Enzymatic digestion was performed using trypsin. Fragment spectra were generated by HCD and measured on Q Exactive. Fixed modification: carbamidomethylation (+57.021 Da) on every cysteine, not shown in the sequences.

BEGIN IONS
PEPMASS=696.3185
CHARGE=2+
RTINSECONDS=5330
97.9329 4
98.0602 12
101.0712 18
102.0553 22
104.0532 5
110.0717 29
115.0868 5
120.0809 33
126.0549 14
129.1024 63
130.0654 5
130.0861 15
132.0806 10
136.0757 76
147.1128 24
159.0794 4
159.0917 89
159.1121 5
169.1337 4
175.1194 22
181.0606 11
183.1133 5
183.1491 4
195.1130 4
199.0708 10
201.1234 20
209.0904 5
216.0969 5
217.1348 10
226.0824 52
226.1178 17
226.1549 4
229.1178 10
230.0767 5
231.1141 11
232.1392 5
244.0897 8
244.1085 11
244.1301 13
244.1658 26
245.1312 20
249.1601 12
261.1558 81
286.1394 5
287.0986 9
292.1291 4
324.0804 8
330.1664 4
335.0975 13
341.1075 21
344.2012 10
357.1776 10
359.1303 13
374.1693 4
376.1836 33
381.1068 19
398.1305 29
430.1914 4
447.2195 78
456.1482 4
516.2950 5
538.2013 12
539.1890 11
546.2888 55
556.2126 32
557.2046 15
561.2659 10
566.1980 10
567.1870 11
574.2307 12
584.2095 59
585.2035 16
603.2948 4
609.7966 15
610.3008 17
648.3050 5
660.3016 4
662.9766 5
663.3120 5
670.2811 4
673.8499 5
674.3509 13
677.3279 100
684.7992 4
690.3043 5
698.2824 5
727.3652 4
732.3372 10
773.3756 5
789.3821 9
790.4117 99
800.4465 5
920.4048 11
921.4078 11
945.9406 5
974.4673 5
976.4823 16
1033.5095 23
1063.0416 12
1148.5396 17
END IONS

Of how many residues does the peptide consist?
Peptide length = 12 residues.

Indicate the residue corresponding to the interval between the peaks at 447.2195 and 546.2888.
The spacing comes out at 99.0693. That corresponds to valine (V), residue mass 99.0684.

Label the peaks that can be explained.
147.1128 y1 +K; 261.1558 y2 +N; 376.1836 y3 +D; 447.2195 y4 +A; 546.2888 y5 +V; 677.3279 y6 +M; 790.4117 y7 +L; 976.4823 y8 +W; 1033.5095 y9 +G; 1148.5396 y10 +D; 244.0897 b2 +EN; 129.1024 y1-18; 130.0861 y1-17; 244.1301 y2-17; 430.1914 y4-17; 660.3016 y6-17; 330.1664 y6-18^2; 226.0824 b2-18; 341.1075 b3-18; 398.1305 b4-18; 584.2095 b5-18; 698.2824 b6-17; 102.0553 a1; 216.0969 a2; 217.1348 LM-28 internal; 230.0767 ND internal; 231.1141 MV internal; 244.1085 GW internal; 245.1312 LM internal; 286.1394 VAD internal; 287.0986 NDG internal; 344.2012 LMV internal; 104.0532 imm. M; 159.0917 imm. W

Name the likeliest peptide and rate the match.
ENDGWLMVADNK
Est. probability: 99%
Not ruled out: none found

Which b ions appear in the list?
b2.

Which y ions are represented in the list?
y1, y2, y3, y4, y5, y6, y7, y8, y9 and y10.